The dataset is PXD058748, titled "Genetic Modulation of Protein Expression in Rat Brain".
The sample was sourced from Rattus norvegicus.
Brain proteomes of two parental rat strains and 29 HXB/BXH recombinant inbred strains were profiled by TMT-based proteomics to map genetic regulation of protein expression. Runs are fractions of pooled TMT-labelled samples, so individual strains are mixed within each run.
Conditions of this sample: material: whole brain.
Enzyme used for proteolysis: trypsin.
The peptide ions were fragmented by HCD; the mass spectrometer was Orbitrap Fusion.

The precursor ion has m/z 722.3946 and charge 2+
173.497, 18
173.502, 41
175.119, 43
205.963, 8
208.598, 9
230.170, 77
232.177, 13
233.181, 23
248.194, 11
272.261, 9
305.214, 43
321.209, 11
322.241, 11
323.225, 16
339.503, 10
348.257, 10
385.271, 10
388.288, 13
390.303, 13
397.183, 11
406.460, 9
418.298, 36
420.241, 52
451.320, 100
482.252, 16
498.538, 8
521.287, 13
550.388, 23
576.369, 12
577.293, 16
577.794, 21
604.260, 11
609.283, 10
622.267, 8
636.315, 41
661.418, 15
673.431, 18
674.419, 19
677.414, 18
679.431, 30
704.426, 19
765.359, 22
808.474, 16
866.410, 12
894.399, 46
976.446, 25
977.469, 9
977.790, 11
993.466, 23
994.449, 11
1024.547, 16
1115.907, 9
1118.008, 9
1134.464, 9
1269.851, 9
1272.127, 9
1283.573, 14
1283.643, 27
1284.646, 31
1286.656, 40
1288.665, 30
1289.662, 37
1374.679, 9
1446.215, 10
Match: [+304.2071]-DTDEEVK[+304.2071], probability 99%
Modifications: a TMTpro tag on the N-terminus and a TMTpro tag on K7; Formula: C49[13C]14H104N10[15N]4O23; Calculated monoisotopic mass: 1442.7750 Da; Share of listed intensity explained: 34%; Measured neutral mass: 1442.775 Da
Fragment matches: whole tag at 305.214; b1 at 420.241; y1 at 451.320; b2 at 521.287; y2 at 550.388; b3 at 636.315; y3-H2O at 661.418; y3 at 679.431; b4 at 765.359; y4 at 808.474; a5 at 866.410; b5 at 894.399; b6 at 993.466; y6 at 1024.547